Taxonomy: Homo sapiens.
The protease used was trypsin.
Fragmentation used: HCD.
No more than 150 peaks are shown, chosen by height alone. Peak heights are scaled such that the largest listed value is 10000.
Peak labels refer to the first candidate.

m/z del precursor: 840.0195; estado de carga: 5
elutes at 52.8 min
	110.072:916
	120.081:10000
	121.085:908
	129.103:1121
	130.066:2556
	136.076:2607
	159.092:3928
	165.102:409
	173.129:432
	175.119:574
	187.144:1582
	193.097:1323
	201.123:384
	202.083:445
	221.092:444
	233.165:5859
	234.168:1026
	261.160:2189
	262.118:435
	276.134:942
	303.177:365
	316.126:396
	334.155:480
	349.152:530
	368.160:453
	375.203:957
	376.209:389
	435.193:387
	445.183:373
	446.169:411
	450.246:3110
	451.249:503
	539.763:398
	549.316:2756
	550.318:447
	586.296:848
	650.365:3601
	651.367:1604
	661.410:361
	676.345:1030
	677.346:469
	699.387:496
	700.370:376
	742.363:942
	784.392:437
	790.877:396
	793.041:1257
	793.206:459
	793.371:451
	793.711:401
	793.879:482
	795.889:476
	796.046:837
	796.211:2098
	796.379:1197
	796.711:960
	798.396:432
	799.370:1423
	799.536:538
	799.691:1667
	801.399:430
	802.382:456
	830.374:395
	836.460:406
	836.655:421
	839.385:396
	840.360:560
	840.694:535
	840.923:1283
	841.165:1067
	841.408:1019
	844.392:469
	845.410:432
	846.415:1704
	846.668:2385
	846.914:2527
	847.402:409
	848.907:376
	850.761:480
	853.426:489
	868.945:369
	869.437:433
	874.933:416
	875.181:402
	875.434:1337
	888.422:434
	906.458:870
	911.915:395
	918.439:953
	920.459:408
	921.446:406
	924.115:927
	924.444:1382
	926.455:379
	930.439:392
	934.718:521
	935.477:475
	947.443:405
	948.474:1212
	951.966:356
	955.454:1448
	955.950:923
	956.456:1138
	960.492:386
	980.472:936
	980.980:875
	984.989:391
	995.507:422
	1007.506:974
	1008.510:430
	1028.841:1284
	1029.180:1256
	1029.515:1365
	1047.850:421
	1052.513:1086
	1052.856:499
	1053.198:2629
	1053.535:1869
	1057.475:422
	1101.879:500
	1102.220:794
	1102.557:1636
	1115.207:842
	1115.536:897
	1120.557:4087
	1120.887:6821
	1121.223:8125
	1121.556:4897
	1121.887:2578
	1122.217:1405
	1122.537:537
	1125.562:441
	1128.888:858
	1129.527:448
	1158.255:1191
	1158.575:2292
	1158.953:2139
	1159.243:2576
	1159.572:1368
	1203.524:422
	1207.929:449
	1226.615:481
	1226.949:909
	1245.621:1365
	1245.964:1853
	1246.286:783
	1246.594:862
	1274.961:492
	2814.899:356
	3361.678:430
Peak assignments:
  110.07 immonium H
  120.08 immonium F
  121.09 immonium F isotope
  136.08 immonium Y
  159.09 immonium W
  175.12 y1
  202.08 int SGG
  233.17 a2
  234.17 a2 isotope
  261.16 b2
  262.12 int GGF
  276.13 int GFA
  316.13 int NSGG
  349.15 int SGGF
  375.20 b3
  376.21 b3 isotope
  586.30 y4
  699.39 y5
  846.42 b16++
  846.91 b16++ isotope
  875.43 b9-H2O
  1028.84 y24+++
  1029.18 y24+++ isotope
  1029.52 y24+++ 2nd isotope
  1052.51 y25+++
  1052.86 y25+++ isotope
  1057.48 y8
  1120.56 y27+++
  1120.89 y27+++ isotope
  1121.22 y27+++ 2nd isotope
  1121.56 y27+++ 3rd isotope
  1158.26 y28+++
Putative peptide: FLNSGGFIGFATTIHQIVRQWKYKDDDDDQLFYTR as its M+1 isotope (very likely)
PTMs: none
Bonds covered: 11 of 34
Protein match: Multifunctional procollagen lysine hydroxylase and glycosyltransferase LH3 (PLOD3, O60568)
Organism: Homo sapiens
Measured neutral mass: 4195.061 Da (M+1 peak)
Order not fixed by the main ion series: F1-L2, S4-F7, G9-F10, T12-Q16, I17-D27, D28-Q30, F32-T34